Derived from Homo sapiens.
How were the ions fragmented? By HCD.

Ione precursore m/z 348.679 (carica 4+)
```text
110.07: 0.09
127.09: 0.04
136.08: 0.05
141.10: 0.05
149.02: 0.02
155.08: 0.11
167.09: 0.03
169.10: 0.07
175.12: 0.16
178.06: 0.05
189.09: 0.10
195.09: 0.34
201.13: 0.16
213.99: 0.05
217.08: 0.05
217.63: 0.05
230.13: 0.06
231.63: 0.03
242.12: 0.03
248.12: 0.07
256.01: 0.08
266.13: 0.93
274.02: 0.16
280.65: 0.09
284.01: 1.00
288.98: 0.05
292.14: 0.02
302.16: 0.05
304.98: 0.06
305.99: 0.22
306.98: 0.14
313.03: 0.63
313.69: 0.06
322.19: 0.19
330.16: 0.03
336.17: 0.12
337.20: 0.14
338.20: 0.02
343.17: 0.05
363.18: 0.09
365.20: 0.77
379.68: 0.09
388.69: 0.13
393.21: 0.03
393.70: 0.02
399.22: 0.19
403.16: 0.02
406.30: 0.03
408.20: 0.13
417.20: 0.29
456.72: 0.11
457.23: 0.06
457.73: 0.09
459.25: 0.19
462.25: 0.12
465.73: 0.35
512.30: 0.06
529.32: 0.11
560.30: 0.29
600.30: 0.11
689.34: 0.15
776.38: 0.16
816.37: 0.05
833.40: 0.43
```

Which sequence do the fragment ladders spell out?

The 4+ precursor at m/z 348.679 corresponds to a neutral mass of 1390.687 Da.

Reading from the C-terminal end, the y series starts at water plus a proton (19.018):
y1 175.12: +156.10 = R
y2 322.19: +147.07 = F
y3 459.25: +137.06 = H
y4 560.30: +101.05 = T
y5 689.34: +129.04 = E
y6 776.38: +87.04 = S
y7 833.40: +57.02 = G
Whole peptide (MH+) minus the last y ion: 558.29 = a stretch of undetermined residues

b series (read from the N-terminus; start 1.007, a proton):
b2 195.09: +194.08 = possibly G + H
b3 266.13: +71.04 = A
b4 365.20: +99.07 = V
b5 462.25: +97.05 = P

Across the two ladders, b 462.25 to the complement of y 833.40: 97.05 = P

These steps get as far as <gap 194.08>AVPPGSETHFR, leaving the gaps open.

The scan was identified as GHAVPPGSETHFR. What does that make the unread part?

GH accounts for the 194.08 gap (calc. 194.080).
Peptide mass: 1390.674 Da (calculated).

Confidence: very high, 99%
Peaks accounted for: {"b3": 266.13, "b4": 365.20, "y7": 833.40, "y8^2": 465.73, "b2": 195.09, "y7^2": 417.20, "y4": 560.30, "y2": 322.19, "y3": 459.25, "y6": 776.38, "y1": 175.12, "y5": 689.34, "a4": 337.20, "y6^2": 388.69, "y7-H2O^2": 408.20, "b5": 462.25, "y5-H2O^2": 336.17, "y8-H2O^2": 456.72, "internal PG": 155.08, "internal SE-CO": 189.09, "H immonium": 110.07, "y4^2": 280.65, "y6-H2O^2": 379.68, "b3-H2O": 248.12, "y3^2": 230.13, "internal SE": 217.08, "y9^3": 343.17, "y7-NH3": 816.37, "internal PG-CO": 127.09, "b5^2": 231.63, "a2": 167.09, "internal PGS": 242.12}